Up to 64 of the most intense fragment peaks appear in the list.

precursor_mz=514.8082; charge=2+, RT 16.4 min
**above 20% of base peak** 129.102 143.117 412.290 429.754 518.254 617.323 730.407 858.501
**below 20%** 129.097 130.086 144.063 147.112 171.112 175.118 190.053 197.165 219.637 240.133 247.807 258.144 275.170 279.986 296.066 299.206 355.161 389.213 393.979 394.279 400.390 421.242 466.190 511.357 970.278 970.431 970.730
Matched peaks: 147.112 y1+, 275.170 y2+, 389.213 y3+, 518.254 y4+, 617.323 y5+, 730.407 y6+, 858.501 y7+, 429.754 y7++, 171.112 b2+, 299.206 b3+, 412.290 b4+, 511.357 b5+, 129.102 y1-H2O+, 130.086 y1-NH3+, 258.144 y2-NH3+, 421.242 y7-NH3++, 394.279 b4-H2O+, 143.117 a2+
Interpretation: GIKIVENQK
P(correct): 99%
PTMs: none
Theoretical neutral mass: 1027.6026 Da
Share of listed intensity explained: 82%
Bond coverage: 7 of 8
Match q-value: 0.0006
Source protein: Outer dynein arm-docking complex subunit 4 (SS50377_12521, V6LS99)
Residues: 524-532
Precursor neutral mass: 1027.602 Da
Residues whose order the peaks leave open: G1-I2

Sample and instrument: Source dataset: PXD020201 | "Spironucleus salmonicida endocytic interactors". Biological source: Spironucleus salmonicida. The study looks at the endocytic system of Giardia lamblia and related metamonads, including clathrin heavy chain (CHC) and light chain across lineages. For Spironucleus salmonicida, HA-tagged CHC interactors were identified by native (non-cross-linked) co-immunoprecipitation, with co-IPs from non-transgenic wild-type parasites as controls. Recorded for this sample: extract: native anti-HA co-immunoprecipitation eluate. Enzymatic digestion was performed using trypsin. Acquisition instrument: Orbitrap Fusion Lumos.